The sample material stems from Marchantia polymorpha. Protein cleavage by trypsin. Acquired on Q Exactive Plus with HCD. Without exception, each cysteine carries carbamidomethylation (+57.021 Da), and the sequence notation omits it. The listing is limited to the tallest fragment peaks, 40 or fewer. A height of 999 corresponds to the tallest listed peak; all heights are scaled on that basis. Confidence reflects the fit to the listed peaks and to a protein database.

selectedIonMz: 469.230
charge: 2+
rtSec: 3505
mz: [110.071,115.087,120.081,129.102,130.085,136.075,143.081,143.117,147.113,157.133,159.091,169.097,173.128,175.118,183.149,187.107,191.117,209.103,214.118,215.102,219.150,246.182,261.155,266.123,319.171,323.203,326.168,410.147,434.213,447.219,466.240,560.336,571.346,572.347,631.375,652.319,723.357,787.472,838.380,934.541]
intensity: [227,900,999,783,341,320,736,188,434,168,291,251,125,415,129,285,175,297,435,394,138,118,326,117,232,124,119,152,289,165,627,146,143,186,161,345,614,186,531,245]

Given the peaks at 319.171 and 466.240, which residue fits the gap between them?
Delta = 147.069; match: phenylalanine (F) (residue mass 147.068).

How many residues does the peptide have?
The peptide has 8 residues.

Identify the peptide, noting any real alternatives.
VDAWFGSR
Confidence: high

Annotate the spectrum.
  120.08 imm(F)
  466.24 y4
  723.36 y6
  838.38 y7
  175.12 y1
  215.10 b2
  652.32 y5
  159.09 imm(W)
  187.11 a2
  319.17 y3

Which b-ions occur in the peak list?
b2.

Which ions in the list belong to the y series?
y1, y3, y4, y5, y6 and y7.

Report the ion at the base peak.
The peak at m/z 120.081 belongs to imm(F), i.e. the immonium ion of phenylalanine.

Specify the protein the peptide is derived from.
Large ribosomal subunit protein uL6 alpha-beta domain-containing protein (AXG93_1913s1940, A0A176WLA8), residues 58 to 65.